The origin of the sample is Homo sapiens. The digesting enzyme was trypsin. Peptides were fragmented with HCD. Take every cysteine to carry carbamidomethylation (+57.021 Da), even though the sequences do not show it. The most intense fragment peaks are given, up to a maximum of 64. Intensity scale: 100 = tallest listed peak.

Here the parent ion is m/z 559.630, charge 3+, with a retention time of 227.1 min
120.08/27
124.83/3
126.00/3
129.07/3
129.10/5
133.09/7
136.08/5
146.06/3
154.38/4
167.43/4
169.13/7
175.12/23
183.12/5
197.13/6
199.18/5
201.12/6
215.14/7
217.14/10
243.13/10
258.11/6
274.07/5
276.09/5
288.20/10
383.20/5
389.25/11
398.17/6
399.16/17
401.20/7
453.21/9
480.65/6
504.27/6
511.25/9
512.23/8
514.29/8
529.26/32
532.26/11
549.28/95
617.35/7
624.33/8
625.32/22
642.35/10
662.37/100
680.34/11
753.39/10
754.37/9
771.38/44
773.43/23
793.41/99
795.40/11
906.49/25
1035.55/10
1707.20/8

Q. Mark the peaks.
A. y1 = 175.12, y2 = 288.20, y3 = 389.25, y4 = 549.28, y5 = 662.37, y6 = 793.41, y7 = 906.49, b2 = 258.11, b5 = 529.26, b6 = 642.35, b7 = 771.38, y4-NH3 = 532.26, b4-H2O = 398.17, b4-NH3 = 399.16, b5-H2O = 511.25, b5-NH3 = 512.23, b6-H2O = 624.33, b6-NH3 = 625.32, b7-H2O = 753.39, internal TI-H2O = 197.13, internal TI = 215.14, internal IE = 243.13, internal ESAL = 401.20

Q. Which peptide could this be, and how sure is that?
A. QESALIEIMLCTIR
Posterior probability: 99%